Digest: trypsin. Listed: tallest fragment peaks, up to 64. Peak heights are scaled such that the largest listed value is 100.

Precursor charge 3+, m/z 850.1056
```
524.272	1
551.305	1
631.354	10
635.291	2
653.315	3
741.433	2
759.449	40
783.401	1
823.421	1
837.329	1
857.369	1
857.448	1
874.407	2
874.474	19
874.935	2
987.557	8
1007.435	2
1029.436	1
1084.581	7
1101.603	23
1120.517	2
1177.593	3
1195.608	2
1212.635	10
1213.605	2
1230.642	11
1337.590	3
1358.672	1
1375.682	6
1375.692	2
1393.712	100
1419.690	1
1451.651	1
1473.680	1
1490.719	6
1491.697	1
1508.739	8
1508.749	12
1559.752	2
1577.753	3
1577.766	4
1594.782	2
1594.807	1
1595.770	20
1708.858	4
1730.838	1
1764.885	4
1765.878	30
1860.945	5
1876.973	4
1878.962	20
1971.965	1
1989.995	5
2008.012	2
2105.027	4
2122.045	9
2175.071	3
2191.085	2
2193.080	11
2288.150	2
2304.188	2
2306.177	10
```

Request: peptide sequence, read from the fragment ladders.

The 3+ precursor ion, m/z 850.1056, has neutral mass 2547.295 Da.

Here is the y series, read from the C-terminus and starting from water plus a proton (19.018):
y ion 631.354: +612.336 = a gap of unknown composition
y ion 759.449: +128.095 = K
y ion 874.474: +115.025 = D
y ion 987.557: +113.083 = L/I
y ion 1101.603: +114.046 = N
y ion 1230.642: +129.039 = E
y ion 1393.712: +163.070 = Y
y ion 1508.739: +115.027 = maybe D
y ion 1595.770: +87.031 = S
y ion 1708.858: +113.088 = L/I
y ion 1765.878: +57.020 = G
y ion 1878.962: +113.084 = L/I
y ion 2008.012: +129.050 = E
y ion 2122.045: +114.033 = N
y ion 2193.080: +71.035 = A
y ion 2306.177: +113.097 = L/I
Difference between MH+ and the last y ion: 242.13 = a gap that may be E + L/I, or K + N (this step gives no order)

Reading, N- to C-terminus: <gap 242.13>LANELGLS<gap 115.027>YENLDK<gap 612.336> (unresolved stretches are given as masses). Any L could be I.

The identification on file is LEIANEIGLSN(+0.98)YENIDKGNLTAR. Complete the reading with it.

LE accounts for the 242.13 gap (calc. 242.127).
N(+0.98) accounts for the 115.027 gap (calc. 115.027).
GNLTAR accounts for the 612.336 gap (calc. 612.334).
Total: 2547.282 Da calculated, 2547.295 Da from the precursor.

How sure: 98%
Explained peaks:
- 631.354: y6
- 759.449: y7
- 874.474: y8
- 987.557: y9
- 1101.603: y10
- 551.305: y10 2+
- 1230.642: y11
- 1393.712: y12
- 1508.739: y13
- 1595.770: y14
- 1708.858: y15
- 1765.878: y16
- 1878.962: y17
- 2008.012: y18
- 2122.045: y19
- 2193.080: y20
- 2306.177: y21
- 741.433: y7-H2O
- 857.448: y8-NH3
- 1084.581: y10-NH3
- 1212.635: y11-H2O
- 1375.692: y12-H2O
- 1490.719: y13-H2O
- 1577.753: y14-H2O
- 874.935: y16-NH3 2+
- 1860.945: y17-H2O
- 1989.995: y18-H2O
- 2105.027: y19-NH3
- 2175.071: y20-H2O
- 2288.150: y21-H2O
- 524.272: b5-NH3
- 653.315: b6-NH3
- 823.421: b8-NH3